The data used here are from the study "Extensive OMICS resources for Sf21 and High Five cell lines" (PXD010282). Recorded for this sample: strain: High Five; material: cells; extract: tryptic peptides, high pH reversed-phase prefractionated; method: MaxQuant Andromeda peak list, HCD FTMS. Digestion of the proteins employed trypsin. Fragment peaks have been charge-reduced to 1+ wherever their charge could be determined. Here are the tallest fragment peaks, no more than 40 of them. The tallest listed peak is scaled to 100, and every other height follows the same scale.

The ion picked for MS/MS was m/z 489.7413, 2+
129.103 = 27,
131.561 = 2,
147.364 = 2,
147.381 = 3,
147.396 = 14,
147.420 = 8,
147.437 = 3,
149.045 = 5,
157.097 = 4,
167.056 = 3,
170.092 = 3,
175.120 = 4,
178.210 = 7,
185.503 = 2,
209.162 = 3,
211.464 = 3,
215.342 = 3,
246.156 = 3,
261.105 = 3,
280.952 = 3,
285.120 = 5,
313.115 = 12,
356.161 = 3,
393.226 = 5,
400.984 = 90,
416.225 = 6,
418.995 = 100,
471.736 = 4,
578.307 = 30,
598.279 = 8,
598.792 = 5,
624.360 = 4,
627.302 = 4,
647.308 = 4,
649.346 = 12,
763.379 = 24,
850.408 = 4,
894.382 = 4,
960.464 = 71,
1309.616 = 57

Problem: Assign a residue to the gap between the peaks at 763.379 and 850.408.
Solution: With a residue mass of 87.032, serine (S) matches the gap of 87.029.

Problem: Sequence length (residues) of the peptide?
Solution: 10 amino acid residues.

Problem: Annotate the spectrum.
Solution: 175.12 -> y1; 246.16 -> y2; 393.23 -> y3; 578.31 -> y5; 649.35 -> y6; 763.38 -> y8; 850.41 -> y9; 313.12 -> b4-NH3

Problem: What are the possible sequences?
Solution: QSGGAGQFAR
Confidence: firm, 99%
Next best: none in contention

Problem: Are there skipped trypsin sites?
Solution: Count: 0.

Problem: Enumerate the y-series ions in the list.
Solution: y1, y2, y3, y5, y6, y8 and y9.

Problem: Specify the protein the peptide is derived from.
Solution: Elongation factor G, mitochondrial (LOC113501033, A0A7E5WAX9, Trichoplusia ni), residues 537 to 546.

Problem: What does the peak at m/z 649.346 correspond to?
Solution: Ion: y6. m/z: 649.346. Corresponds to the last 6 residues (AGQFAR), charge 1+.